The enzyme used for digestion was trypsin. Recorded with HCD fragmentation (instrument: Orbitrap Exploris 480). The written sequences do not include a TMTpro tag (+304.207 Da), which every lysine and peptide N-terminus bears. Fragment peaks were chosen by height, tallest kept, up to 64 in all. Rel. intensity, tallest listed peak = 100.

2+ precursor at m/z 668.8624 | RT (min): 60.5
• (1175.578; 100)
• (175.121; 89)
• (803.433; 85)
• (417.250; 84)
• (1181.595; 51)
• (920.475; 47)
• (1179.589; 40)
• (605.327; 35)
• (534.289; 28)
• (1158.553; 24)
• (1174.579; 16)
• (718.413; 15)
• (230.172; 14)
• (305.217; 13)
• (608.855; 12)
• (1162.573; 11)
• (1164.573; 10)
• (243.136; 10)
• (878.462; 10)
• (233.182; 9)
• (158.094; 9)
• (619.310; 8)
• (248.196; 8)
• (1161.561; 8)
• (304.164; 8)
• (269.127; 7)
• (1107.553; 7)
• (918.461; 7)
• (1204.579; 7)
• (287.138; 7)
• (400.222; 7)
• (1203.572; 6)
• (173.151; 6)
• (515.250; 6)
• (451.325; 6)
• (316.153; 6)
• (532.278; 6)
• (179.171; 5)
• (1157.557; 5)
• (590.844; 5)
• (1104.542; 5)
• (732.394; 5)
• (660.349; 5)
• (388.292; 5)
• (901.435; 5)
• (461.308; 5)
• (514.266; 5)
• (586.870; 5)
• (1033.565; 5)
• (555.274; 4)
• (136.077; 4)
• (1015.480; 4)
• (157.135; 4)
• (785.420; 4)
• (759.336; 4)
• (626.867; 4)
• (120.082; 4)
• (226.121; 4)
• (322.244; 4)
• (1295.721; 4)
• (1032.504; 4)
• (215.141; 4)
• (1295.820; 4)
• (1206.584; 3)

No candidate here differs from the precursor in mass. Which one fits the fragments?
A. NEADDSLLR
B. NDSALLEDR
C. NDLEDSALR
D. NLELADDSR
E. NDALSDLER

Answer: E

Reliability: very strong
Peaks accounted for:
175.121	y1+
304.164	y2+
417.250	y3+
532.278	y4+
619.310	y5+
732.394	y6+
803.433	y7+
918.461	y8+
534.289	b2+
605.327	b3+
718.413	b4+
920.475	b6+
1033.565	b7+
158.094	y1-NH3+
287.138	y2-NH3+
400.222	y3-NH3+
514.266	y4-H2O+
515.250	y4-NH3+
785.420	y7-H2O+
901.435	y8-NH3+
660.349	parent-NH3++
215.141	LE-CO internal
243.136	LE internal
316.153	LSD internal
305.217	cleaved tag